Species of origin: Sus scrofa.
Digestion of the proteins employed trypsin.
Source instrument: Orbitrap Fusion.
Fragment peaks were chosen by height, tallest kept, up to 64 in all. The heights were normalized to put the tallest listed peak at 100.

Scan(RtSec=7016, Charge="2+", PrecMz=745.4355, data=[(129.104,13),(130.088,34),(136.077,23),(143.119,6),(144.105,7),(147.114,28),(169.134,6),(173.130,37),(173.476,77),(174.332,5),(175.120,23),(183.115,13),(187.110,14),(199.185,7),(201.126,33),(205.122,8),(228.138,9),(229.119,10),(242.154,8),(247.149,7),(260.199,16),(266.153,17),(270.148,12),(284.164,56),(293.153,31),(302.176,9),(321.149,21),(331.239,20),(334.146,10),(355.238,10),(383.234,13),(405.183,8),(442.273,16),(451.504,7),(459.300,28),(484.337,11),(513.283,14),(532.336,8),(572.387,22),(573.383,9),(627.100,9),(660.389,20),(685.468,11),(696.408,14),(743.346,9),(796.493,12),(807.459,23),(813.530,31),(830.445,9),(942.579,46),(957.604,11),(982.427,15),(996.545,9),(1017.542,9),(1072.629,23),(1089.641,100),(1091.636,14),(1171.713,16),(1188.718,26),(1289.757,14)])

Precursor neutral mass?
1488.856 Da, the result of (m/z minus 1.00728) times 2.

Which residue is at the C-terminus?
K, lysine.

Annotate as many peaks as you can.
- 147.114: y1 +K
- 260.199: y2 +L
- 331.239: y3 +A
- 459.300: y4 +Q
- 572.387: y5 +L
- 685.468: y6 +L
- 813.530: y7 +Q
- 942.579: y8 +E
- 1089.641: y9 +F
- 1188.718: y10 +V
- 1289.757: y11 +T
- 201.126: b2 +IS
- 302.176: b3 +T
- 129.104: y1-H2O
- 130.088: y1-NH3
- 442.273: y4-NH3
- 796.493: y7-NH3
- 1072.629: y9-NH3
- 183.115: b2-H2O
- 284.164: b3-H2O
- 383.234: b4-H2O
- 173.130: a2
- 242.154: int(QL)
- 247.149: int(VF)
- 355.238: int(QLL)
- 405.183: int(FEQ)

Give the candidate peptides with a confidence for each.
ISTVFEQLLQALK (almost certain, 99%)